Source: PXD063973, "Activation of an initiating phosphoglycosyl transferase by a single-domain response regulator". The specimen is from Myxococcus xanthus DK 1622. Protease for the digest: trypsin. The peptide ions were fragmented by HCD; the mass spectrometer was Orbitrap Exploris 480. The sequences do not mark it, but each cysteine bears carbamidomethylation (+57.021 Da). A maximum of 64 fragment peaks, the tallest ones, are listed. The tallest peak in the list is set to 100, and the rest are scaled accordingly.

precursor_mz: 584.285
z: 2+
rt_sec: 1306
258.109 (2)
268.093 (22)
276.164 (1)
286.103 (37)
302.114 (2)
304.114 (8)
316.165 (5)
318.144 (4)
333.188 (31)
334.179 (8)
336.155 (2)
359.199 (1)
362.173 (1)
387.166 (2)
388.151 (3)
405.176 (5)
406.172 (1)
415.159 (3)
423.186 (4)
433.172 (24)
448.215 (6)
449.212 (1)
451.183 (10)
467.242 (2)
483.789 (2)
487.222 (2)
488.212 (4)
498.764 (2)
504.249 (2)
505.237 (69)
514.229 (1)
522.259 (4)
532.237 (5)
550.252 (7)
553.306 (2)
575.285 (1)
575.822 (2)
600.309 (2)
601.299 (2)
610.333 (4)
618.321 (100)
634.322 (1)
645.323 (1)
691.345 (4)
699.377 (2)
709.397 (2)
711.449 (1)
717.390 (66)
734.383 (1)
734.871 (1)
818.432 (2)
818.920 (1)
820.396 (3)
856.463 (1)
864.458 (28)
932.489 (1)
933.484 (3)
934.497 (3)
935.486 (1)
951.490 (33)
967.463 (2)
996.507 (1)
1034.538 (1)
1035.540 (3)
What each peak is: 276.164 [y2]; 333.188 [y3]; 448.215 [y4]; 505.237 [y5]; 618.321 [y6]; 717.390 [y7]; 359.199 [y7²⁺]; 864.458 [y8]; 951.490 [y9]; 304.114 [b3]; 451.183 [b4]; 550.252 [b5]; 316.165 [y3-NH3]; 487.222 [y5-H2O]; 488.212 [y5-NH3]; 600.309 [y6-H2O]; 601.299 [y6-NH3]; 699.377 [y7-H2O]; 933.484 [y9-H2O]; 467.242 [y9-H2O²⁺]; 286.103 [b3-H2O]; 433.172 [b4-H2O]; 532.237 [b5-H2O]; 645.323 [b6-H2O]; 423.186 [a4]; 522.259 [a5]; 575.285 [p-H2O²⁺]; 318.144 [TSF-H2O internal]; 334.179 [SFV internal]; 336.155 [TSF internal]
Best hit: DTSFVLGDGTR
Probability: 99%
Modifications: none | Theoretical neutral mass: 1166.5568 Da | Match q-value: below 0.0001 | Precursor neutral mass: 1166.555 Da